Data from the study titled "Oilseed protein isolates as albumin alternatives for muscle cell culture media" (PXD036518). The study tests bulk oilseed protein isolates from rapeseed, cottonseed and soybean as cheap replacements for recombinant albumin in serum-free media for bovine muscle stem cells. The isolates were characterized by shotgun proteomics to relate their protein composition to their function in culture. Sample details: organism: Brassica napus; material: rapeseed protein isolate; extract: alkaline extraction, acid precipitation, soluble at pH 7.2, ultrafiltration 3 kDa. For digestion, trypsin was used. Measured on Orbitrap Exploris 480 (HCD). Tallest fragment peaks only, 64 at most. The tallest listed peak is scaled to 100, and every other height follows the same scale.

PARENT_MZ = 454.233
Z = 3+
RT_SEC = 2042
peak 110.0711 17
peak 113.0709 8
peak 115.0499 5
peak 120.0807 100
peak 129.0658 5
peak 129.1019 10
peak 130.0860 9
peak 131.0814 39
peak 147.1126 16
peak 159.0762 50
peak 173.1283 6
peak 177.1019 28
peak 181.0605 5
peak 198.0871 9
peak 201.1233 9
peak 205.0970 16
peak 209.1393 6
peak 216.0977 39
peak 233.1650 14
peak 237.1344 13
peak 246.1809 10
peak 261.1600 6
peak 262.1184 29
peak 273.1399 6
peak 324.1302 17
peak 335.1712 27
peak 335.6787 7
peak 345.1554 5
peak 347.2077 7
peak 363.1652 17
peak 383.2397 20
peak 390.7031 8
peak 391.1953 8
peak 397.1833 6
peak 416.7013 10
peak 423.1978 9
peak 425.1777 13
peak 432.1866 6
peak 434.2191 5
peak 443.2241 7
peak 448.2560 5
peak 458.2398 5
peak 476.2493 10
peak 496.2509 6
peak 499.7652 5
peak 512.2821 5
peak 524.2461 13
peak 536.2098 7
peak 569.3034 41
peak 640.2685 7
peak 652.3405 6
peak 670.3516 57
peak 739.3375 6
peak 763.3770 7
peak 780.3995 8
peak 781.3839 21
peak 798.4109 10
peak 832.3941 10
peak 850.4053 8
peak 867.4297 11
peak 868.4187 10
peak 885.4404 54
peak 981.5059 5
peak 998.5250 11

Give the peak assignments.
147.11: y1
246.18: y2
383.24: y3
512.28: y4
569.30: y5
670.35: y6
335.68: y6(2+)
798.41: y7
885.44: y8
443.22: y8(2+)
998.53: y9
499.77: y9(2+)
159.08: b2
216.10: b3
363.17: b4
476.25: b5
129.10: y1-H2O
130.09: y1-NH3
652.34: y6-H2O
780.40: y7-H2O
781.38: y7-NH3
390.70: y7-H2O(2+)
391.20: y7-NH3(2+)
867.43: y8-H2O
868.42: y8-NH3
434.22: y8-H2O(2+)
981.51: y9-NH3
198.09: b3-H2O
345.16: b4-H2O
458.24: b5-H2O
131.08: a2
335.17: a4
448.26: a5
115.05: GG internal
173.13: LS-CO internal
177.10: GF-CO internal
201.12: LS internal
205.10: GF internal
209.14: HV-CO internal
233.17: FL-CO internal
237.13: HV internal
261.16: FL internal
262.12: GGF internal
324.13: GEH internal
423.20: GEHV internal
425.18: TGEH internal
110.07: immonium H
120.08: immonium F

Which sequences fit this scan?
TGGFLSQTGEHVK
Confidence: 99%
Lower-ranked matches: n/a